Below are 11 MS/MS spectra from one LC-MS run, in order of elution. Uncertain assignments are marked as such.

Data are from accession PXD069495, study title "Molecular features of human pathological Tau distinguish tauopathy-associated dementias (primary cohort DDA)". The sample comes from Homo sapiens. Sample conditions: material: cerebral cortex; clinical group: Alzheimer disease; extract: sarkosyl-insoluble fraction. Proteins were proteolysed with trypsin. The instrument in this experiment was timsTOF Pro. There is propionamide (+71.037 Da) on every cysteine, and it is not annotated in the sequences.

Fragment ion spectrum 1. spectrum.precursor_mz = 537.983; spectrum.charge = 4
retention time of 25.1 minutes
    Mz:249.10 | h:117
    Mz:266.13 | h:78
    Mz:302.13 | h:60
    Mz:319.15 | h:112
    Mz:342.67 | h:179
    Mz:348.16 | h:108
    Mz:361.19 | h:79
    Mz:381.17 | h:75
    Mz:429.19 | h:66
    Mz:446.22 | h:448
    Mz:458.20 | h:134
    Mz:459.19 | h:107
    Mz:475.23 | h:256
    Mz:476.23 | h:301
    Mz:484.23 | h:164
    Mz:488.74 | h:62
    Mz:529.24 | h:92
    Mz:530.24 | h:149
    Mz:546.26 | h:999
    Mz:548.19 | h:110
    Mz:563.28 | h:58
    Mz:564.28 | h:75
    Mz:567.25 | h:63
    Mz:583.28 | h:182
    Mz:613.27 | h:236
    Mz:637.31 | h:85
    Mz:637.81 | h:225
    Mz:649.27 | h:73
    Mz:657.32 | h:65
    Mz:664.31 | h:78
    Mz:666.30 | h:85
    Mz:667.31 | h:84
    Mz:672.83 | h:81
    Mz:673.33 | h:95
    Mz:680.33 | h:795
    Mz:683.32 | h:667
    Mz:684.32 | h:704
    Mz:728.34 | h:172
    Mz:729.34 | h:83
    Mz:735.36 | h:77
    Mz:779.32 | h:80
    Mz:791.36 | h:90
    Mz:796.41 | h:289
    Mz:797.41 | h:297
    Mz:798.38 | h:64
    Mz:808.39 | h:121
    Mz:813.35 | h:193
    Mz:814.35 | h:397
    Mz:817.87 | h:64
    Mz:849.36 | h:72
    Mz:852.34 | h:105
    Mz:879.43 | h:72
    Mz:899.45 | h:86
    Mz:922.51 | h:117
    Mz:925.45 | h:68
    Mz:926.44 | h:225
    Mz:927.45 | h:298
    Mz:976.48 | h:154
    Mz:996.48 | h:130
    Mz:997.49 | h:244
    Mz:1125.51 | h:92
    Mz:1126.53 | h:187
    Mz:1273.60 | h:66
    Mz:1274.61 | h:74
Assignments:
* 446.22 = y3 +PCR
* 583.28 = y4 +H
* 680.33 = y5 +P
* 808.39 = y6 +Q
* 879.43 = y7 +A
* 976.48 = y8 +P
* 488.74 = y8²⁺
* 849.36 = y13²⁺
* 852.34 = b7
* 429.19 = y3-NH3
* 791.36 = y6-NH3
* 567.25 = y9-NH3²⁺
* 266.13 = b5-H2O²⁺
* 548.19 = int(PCEM[Oxidation])
First choice: AWGHPCEM[Oxidation]CPAQPHPCR, 0.99
Intensity explained: 21%; Measured neutral mass: 2147.903 Da
Further peaks fit a co-eluting peptide: HQAFEAELHANADR, 3+, precursor 536.92. Ions: y4 475.23, b4 484.23, y5 546.26, b5 613.27, y6 683.32, y7 796.41, b7 813.35, y8 925.45, b8 926.44, y9 996.48

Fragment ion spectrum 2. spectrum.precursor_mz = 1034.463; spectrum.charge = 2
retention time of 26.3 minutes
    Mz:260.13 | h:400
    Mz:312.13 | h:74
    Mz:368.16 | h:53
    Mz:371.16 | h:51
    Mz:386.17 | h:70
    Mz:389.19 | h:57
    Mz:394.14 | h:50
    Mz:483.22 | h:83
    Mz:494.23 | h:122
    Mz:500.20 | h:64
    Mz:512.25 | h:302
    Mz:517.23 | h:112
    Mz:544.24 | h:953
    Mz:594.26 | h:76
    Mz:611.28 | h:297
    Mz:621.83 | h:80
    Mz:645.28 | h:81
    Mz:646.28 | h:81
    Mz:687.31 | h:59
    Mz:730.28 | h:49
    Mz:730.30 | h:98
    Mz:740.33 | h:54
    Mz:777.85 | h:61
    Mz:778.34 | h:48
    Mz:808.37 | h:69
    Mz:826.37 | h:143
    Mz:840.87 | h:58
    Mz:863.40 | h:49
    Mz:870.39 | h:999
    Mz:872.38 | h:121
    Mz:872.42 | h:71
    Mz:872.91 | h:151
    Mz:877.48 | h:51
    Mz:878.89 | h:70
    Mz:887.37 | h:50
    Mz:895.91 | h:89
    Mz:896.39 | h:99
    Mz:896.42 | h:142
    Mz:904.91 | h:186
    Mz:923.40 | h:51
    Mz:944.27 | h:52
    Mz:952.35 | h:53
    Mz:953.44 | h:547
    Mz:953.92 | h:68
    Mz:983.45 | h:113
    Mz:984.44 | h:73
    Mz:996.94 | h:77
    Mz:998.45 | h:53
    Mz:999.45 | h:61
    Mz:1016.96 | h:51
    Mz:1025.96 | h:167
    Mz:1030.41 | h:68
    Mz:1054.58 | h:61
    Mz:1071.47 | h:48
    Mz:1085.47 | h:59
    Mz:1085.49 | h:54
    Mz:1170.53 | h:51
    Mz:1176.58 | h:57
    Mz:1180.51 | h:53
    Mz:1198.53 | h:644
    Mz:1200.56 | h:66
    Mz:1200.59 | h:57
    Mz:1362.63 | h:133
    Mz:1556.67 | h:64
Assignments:
* 260.13 = y3 +PSG
* 517.23 = y5 +EQ
* 645.28 = y6 +Q
* 870.39 = y8 +PQ
* 998.45 = y9 +Q
* 1085.49 = y10 +S
* 1556.67 = y15
* 312.13 = b3 +SSH
* 512.25 = b5 +SL
* 896.42 = b9
* 983.45 = b10 +S
* 1198.53 = b12 +SQ
* 840.87 = b16²⁺
* 904.91 = b17²⁺ +Q
* 953.44 = b18²⁺ +P
* 996.94 = b19²⁺ +S
* 500.20 = y5-NH3
* 494.23 = b5-H2O
* 483.22 = b10-H2O²⁺
* 1180.51 = b12-H2O
* 895.91 = b17-H2O²⁺
* 896.39 = b17-NH3²⁺
* 1025.96 = parent-NH3²⁺
* 368.16 = int(QQE-H2O)
* 386.17 = int(QQE)
* 611.28 = int(PQQEQ)
* 999.45 = y9 M+1
First choice: SSHSLPSEASSQPQQEQPSG, 0.99
Intensity explained: 60%; Measured neutral mass: 2066.911 Da

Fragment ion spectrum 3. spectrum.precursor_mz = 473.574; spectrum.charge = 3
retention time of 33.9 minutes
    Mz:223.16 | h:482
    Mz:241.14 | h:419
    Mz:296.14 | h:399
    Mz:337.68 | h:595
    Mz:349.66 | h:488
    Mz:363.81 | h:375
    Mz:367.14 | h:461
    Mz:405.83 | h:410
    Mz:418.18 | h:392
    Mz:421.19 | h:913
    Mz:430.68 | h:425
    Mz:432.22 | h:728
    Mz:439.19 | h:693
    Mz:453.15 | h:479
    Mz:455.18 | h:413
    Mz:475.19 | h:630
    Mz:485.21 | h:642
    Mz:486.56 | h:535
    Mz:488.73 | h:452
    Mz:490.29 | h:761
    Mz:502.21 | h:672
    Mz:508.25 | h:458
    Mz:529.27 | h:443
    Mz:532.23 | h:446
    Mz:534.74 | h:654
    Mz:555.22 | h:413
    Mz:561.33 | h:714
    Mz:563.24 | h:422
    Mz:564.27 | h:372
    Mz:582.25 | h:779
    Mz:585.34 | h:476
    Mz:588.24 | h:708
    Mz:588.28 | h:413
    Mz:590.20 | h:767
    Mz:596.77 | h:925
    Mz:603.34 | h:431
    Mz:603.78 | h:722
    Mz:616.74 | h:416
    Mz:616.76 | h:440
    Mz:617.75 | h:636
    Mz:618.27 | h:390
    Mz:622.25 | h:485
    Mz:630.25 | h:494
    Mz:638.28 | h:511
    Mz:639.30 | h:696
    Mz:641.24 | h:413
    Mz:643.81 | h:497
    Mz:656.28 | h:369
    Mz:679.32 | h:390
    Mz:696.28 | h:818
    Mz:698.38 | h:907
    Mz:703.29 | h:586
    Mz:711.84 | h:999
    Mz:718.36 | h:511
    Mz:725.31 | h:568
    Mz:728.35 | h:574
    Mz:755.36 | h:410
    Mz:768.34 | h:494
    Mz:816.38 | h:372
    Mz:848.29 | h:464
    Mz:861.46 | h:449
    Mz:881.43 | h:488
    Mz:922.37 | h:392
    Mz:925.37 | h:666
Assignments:
* 603.34 = y5
* 718.36 = y6 +D
* 881.43 = y7 +Y
* 596.77 = y9²⁺ +HC
* 816.38 = b6
* 585.34 = y5-H2O
* 432.22 = y7-H2O²⁺
First choice: LIHCYDEEVVK, 0.90
Intensity explained: 11%; Measured neutral mass: 1417.700 Da

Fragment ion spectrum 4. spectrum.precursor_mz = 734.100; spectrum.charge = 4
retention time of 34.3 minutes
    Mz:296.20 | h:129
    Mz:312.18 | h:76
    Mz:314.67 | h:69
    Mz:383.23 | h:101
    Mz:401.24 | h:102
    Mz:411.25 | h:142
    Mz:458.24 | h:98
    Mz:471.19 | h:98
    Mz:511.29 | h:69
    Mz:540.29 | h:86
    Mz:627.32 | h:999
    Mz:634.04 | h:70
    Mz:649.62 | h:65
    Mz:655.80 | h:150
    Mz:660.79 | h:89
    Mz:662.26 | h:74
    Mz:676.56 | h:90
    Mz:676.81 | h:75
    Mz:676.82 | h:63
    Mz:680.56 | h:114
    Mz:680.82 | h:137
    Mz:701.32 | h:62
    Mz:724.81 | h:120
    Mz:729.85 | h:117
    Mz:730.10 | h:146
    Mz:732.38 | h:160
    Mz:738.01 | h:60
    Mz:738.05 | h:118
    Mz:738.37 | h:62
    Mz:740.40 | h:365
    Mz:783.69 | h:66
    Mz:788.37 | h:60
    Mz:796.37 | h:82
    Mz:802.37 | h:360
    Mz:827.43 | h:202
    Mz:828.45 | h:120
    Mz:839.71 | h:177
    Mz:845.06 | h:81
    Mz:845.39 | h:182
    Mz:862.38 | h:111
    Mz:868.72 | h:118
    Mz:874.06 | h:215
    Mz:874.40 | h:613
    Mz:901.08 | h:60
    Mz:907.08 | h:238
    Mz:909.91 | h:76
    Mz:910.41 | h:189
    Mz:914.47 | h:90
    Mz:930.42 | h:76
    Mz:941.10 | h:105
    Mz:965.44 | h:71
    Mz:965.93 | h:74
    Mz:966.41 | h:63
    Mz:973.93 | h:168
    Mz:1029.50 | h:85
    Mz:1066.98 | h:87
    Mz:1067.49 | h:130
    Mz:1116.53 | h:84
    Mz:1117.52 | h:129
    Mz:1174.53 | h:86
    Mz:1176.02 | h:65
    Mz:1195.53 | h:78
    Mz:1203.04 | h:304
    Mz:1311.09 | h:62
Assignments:
* 312.18 = y2 +HR
* 411.25 = y3 +V
* 540.29 = y4 +E
* 627.32 = y5 +S
* 740.40 = y6 +L
* 827.43 = y7 +S
* 914.47 = y8 +S
* 1029.50 = y9 +D
* 1116.53 = y10 +S
* 788.37 = y14²⁺
* 909.91 = y16²⁺ +QD
* 973.93 = y17²⁺ +Q
* 649.62 = y17³⁺
* 1066.98 = y19²⁺ +SV
* 1117.52 = y20²⁺ +T
* 1174.53 = y21²⁺ +N
* 1203.04 = y22²⁺ +G
* 802.37 = y22³⁺
* 845.06 = y23³⁺ +Q
* 874.06 = y24³⁺ +S
* 655.80 = y24⁴⁺
* 907.08 = y25³⁺ +V
* 680.56 = y25⁴⁺
* 401.24 = b4
* 965.44 = y17-NH3²⁺
* 296.20 = b3-H2O
* 383.23 = b4-H2O
* 511.29 = b5-H2O
* 729.85 = parent-NH3⁴⁺
* 680.82 = y25⁴⁺ M+1
* 730.10 = parent-NH3⁴⁺ M+1
* 845.39 = y23³⁺ M+1
* 874.40 = y24³⁺ M+1
First choice: LTVSQGNTSVQQDKSDESDSSLSEVHR, 0.99
Intensity explained: 67%; Measured neutral mass: 2932.371 Da

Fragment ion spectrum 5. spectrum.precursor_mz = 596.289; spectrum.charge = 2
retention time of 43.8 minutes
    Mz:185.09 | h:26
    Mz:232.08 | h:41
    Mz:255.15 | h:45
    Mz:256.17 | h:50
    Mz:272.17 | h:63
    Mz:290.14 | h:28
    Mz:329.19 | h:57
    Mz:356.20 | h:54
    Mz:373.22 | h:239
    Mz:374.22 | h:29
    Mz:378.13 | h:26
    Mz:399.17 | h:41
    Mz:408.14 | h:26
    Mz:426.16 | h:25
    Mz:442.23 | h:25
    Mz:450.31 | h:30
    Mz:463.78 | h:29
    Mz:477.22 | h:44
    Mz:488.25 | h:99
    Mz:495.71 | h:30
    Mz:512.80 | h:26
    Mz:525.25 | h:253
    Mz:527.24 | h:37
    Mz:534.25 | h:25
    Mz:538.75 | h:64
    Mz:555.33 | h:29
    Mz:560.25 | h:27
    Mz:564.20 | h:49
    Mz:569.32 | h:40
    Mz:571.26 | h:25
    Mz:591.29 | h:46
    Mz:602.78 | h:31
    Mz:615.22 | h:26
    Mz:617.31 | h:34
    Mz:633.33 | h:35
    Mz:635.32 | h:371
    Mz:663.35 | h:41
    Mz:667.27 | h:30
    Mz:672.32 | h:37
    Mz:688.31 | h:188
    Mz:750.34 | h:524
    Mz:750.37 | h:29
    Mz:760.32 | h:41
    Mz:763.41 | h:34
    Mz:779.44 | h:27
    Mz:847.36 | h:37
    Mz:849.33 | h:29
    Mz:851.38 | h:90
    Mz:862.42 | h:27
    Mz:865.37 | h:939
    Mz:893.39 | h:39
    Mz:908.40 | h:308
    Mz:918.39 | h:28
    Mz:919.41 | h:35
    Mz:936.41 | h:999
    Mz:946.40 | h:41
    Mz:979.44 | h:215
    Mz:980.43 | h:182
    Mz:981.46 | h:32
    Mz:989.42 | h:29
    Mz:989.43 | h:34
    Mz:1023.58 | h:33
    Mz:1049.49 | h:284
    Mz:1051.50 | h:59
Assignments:
* 272.17 = y2 +PR
* 373.22 = y3 +T
* 488.25 = y4 +D
* 635.32 = y5 +F
* 750.34 = y6 +D
* 865.37 = y7 +D
* 936.41 = y8 +A
* 1049.49 = y9 +L
* 525.25 = y9²⁺
* 256.17 = b3 +AAL
* 442.23 = b5 +AD
* 255.15 = y2-NH3
* 356.20 = y3-NH3
* 617.31 = y5-H2O
* 847.36 = y7-H2O
* 918.39 = y8-H2O
* 378.13 = int(DDF)
First choice: AALADDFDTPR, 0.99
Intensity explained: 62%; Measured neutral mass: 1190.563 Da

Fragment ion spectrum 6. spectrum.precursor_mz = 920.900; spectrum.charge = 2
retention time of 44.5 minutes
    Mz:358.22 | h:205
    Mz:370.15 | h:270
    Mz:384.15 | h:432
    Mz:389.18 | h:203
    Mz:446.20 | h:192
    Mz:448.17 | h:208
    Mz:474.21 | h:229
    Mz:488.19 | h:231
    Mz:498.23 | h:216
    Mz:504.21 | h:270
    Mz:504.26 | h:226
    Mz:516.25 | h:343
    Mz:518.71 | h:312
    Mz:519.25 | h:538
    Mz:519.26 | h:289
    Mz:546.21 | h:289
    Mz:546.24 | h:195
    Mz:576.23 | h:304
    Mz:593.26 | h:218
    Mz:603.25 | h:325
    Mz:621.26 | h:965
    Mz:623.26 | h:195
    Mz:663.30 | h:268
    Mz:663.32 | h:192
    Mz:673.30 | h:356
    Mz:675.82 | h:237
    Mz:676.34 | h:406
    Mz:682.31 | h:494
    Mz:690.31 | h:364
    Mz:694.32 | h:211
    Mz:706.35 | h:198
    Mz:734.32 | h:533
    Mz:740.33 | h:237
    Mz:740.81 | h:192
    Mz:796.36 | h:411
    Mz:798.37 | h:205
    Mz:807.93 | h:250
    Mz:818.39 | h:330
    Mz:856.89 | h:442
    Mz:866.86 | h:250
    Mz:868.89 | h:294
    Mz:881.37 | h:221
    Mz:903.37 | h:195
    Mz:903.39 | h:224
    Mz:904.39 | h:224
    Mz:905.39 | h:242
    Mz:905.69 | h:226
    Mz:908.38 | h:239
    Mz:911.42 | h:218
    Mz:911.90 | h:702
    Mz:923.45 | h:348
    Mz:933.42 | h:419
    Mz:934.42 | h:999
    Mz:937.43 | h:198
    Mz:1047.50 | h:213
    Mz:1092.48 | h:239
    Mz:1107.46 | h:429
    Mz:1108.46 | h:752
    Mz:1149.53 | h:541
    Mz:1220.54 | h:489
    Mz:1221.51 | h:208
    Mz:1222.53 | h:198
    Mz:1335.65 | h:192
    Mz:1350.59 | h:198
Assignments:
* 519.25 = y4
* 682.31 = y5 +Y
* 796.36 = y6 +N
* 933.42 = y7 +H
* 1107.46 = y8 +C
* 1220.54 = y9 +L
* 621.26 = b6
* 908.38 = b8 +LC
* 911.90 = parent-H2O²⁺
First choice: GASFEELCHNYTQDR, 0.90
Intensity explained: 23%; Measured neutral mass: 1839.785 Da

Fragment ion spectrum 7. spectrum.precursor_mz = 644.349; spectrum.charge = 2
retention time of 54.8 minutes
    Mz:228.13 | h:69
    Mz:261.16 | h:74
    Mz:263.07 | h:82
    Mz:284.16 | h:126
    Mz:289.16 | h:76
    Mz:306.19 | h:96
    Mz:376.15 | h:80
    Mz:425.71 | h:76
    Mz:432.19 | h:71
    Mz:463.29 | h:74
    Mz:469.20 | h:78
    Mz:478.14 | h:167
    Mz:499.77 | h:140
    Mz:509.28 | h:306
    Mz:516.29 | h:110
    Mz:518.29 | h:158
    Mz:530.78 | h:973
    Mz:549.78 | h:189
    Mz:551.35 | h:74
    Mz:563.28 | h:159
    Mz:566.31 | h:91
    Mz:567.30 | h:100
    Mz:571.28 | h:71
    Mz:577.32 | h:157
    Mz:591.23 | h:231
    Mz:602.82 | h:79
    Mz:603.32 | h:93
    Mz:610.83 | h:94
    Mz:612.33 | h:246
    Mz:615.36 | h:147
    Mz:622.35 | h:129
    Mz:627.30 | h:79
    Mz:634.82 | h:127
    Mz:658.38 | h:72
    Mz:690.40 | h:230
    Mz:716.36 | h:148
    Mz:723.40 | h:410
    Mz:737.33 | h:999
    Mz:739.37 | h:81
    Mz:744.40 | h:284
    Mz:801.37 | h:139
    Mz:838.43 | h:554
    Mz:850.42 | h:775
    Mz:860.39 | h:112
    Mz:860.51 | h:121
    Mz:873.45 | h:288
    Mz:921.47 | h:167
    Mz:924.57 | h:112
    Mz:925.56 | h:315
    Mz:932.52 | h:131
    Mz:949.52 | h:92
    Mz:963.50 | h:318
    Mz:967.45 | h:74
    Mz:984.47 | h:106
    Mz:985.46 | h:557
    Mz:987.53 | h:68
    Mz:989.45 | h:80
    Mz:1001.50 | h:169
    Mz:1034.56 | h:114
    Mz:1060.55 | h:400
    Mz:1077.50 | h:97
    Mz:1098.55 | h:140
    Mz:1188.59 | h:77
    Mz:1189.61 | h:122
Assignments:
* 563.28 = y4
* 737.33 = y5 +C
* 850.42 = y6 +I
* 425.71 = y6²⁺
* 963.50 = y7 +L
* 1060.55 = y8 +P
* 530.78 = y8²⁺
* 228.13 = b3 +VGA
* 551.35 = b6 +PLI
* 478.14 = int(CCE)
* 591.23 = int(ICCE)
* 801.37 = int(PLICCE)
First choice: VGAPLICCEIK, 0.99
Intensity explained: 36%; Measured neutral mass: 1286.683 Da
Further peaks fit a co-eluting peptide: STLM[Oxidation]DTLFNTK, 2+, precursor 643.82. Ions: y6 723.40, y7 838.43, y8 985.46, y9 1098.55

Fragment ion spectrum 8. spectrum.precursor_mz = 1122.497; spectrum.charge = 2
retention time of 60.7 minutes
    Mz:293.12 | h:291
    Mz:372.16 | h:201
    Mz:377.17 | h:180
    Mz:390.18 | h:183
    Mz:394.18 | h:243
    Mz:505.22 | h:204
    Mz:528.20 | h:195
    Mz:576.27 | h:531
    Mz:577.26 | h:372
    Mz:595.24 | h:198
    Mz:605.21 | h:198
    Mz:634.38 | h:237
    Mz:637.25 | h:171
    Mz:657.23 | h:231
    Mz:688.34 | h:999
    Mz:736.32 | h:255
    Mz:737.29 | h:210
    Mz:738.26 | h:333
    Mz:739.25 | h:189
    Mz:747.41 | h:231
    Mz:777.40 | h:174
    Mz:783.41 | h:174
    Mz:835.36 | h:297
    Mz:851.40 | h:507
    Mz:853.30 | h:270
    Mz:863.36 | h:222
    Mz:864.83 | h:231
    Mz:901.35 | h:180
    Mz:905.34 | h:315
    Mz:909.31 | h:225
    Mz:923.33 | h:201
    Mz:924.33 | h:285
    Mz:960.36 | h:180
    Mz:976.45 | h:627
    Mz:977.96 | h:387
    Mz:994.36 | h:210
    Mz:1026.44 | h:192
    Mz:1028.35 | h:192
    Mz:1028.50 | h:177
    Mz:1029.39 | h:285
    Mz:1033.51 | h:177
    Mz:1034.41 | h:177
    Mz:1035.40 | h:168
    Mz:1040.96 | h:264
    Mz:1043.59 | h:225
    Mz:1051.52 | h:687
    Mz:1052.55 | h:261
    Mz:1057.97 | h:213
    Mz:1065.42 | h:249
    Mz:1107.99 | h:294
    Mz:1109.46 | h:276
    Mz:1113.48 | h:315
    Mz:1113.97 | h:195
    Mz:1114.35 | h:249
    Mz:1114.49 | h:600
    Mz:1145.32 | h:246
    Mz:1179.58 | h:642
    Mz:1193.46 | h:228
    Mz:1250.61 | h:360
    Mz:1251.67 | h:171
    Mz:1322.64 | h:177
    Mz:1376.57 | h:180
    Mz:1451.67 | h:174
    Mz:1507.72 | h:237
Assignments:
* 390.18 = y3 +HAY
* 688.34 = y6 +IAN
* 851.40 = y7 +Y
* 1051.52 = y9 +SL
* 1179.58 = y10 +Q
* 1250.61 = y11 +A
* 976.45 = y20²⁺
* 1040.96 = y21²⁺ +E
* 738.26 = b7
* 923.33 = b10 +GGA
* 994.36 = b11 +A
* 1065.42 = b12 +A
* 1193.46 = b13 +Q
* 1033.51 = y9-H2O
* 605.21 = b6-H2O
* 905.34 = b10-H2O
* 1376.57 = b15-NH3
* 1113.48 = parent-H2O²⁺
* 1113.97 = parent-NH3²⁺
* 394.18 = int(ANHA)
First choice: YEGSGEDGGAAAQSLYIANHAY, 0.90
Intensity explained: 40%; Measured neutral mass: 2242.979 Da

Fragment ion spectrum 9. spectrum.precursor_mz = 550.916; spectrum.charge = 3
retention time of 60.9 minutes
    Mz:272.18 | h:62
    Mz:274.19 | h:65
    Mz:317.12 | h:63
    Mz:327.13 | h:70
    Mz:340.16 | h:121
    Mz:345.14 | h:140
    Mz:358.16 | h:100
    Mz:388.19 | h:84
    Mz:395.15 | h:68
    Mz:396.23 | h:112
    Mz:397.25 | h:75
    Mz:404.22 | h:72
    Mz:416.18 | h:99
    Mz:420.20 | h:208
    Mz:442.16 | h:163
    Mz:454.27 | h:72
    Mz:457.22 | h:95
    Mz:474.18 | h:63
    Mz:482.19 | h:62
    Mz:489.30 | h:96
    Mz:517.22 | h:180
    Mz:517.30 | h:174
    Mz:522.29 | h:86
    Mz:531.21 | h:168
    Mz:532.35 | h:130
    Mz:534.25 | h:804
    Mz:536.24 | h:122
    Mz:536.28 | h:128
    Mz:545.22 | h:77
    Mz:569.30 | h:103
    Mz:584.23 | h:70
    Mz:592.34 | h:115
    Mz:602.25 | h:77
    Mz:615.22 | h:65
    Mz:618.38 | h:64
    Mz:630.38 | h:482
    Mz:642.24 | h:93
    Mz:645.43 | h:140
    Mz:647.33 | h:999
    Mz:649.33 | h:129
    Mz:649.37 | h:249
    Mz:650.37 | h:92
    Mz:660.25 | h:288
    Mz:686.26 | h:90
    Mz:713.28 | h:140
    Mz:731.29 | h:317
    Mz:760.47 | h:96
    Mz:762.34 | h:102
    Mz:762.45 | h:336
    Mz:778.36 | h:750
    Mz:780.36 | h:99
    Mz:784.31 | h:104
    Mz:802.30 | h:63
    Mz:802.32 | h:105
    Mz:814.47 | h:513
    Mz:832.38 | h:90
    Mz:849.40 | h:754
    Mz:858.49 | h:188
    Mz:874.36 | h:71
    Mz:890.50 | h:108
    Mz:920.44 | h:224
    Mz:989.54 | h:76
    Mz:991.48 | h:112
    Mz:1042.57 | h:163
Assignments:
* 420.20 = y3 +NMR
* 534.25 = y4 +N
* 647.33 = y5 +L
* 778.36 = y6 +M
* 849.40 = y7 +A
* 920.44 = y8 +A
* 991.48 = y9 +A
* 474.18 = b5
* 531.21 = b6 +G
* 660.25 = b7 +E
* 731.29 = b8 +A
* 802.32 = b9 +A
* 517.22 = y4-NH3
* 832.38 = y7-NH3
* 642.24 = b7-H2O
* 713.28 = b8-H2O
* 784.31 = b9-H2O
* 345.14 = int(ASGE)
First choice: AEDASGEAAAMLNNMR, 0.99
Intensity explained: 49%; Measured neutral mass: 1649.726 Da

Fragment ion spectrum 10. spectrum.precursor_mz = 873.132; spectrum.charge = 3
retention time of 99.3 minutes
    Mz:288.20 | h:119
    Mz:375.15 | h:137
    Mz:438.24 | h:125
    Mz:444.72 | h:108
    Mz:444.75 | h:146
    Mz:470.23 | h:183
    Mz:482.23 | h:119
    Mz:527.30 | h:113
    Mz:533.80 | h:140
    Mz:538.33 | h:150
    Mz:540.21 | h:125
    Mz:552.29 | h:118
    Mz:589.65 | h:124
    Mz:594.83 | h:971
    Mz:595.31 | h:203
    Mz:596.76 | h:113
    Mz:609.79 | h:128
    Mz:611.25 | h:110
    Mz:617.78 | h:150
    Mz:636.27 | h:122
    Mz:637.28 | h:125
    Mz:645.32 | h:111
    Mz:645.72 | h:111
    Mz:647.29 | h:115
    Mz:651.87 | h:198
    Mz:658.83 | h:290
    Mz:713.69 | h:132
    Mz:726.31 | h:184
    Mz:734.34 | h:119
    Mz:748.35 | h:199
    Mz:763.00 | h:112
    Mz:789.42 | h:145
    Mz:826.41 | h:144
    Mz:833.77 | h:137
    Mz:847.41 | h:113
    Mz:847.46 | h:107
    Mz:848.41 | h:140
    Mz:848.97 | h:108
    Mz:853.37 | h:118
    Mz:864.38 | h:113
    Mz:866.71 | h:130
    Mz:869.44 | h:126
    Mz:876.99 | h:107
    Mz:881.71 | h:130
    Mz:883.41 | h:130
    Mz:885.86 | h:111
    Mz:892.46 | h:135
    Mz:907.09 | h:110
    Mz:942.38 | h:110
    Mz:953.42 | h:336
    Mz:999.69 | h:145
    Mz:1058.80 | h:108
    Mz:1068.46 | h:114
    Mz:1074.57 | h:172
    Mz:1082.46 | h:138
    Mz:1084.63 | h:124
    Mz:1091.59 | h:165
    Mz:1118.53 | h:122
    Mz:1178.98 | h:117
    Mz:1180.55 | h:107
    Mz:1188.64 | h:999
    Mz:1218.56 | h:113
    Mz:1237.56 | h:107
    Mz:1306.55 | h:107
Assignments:
* 847.46 = y7
* 1091.59 = y9 +PF
* 1188.64 = y10 +P
* 594.83 = y10²⁺
* 748.35 = b6
* 847.41 = b7 +V
* 1074.57 = y9-NH3
* 876.99 = y15-H2O²⁺
* 470.23 = int(VQQN)
First choice: DQVEYLVQQNVIPPFCNLLSVK, 0.60; alternatively other, 0.40
Measured neutral mass: 2616.374 Da

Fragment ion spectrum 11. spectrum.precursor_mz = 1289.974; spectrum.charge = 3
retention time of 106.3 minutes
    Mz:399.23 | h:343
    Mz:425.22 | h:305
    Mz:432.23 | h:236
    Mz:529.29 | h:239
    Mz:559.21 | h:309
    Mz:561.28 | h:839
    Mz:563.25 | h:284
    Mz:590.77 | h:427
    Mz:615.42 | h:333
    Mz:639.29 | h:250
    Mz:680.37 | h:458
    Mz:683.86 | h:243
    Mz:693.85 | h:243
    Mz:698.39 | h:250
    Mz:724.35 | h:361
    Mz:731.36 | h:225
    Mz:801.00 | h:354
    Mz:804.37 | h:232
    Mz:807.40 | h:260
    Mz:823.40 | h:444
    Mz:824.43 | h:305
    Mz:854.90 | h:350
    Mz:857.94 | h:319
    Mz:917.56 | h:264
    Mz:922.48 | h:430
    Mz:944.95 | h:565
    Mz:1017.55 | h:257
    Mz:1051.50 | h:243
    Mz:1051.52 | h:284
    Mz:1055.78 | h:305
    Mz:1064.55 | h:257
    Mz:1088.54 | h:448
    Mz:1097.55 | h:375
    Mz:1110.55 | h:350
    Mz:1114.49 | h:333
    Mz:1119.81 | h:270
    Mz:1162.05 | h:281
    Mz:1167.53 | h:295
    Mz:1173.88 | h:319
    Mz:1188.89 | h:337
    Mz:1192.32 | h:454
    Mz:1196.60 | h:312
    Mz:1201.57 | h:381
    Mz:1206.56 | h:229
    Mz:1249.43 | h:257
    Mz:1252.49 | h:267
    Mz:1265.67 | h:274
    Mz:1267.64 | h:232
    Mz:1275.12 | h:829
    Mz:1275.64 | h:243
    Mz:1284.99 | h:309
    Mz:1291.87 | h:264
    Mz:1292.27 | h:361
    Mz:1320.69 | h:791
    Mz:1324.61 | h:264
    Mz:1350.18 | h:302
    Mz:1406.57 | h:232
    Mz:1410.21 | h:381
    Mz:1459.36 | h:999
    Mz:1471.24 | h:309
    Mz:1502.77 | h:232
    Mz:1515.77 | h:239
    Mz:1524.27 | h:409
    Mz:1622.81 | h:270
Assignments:
* 432.23 = y3 +WAR
* 561.28 = y4 +E
* 724.35 = y5 +Y
* 823.40 = y6 +V
* 922.48 = y7 +V
* 1051.52 = y8 +E
* 1320.69 = y11 +GLV
* 399.23 = b4
* 680.37 = b7-NH3
First choice: IGEVQVACGLNQTVEEFVGELNFGLVEVVYEWAR, 0.60; alternatively other, 0.40
Measured neutral mass: 3866.900 Da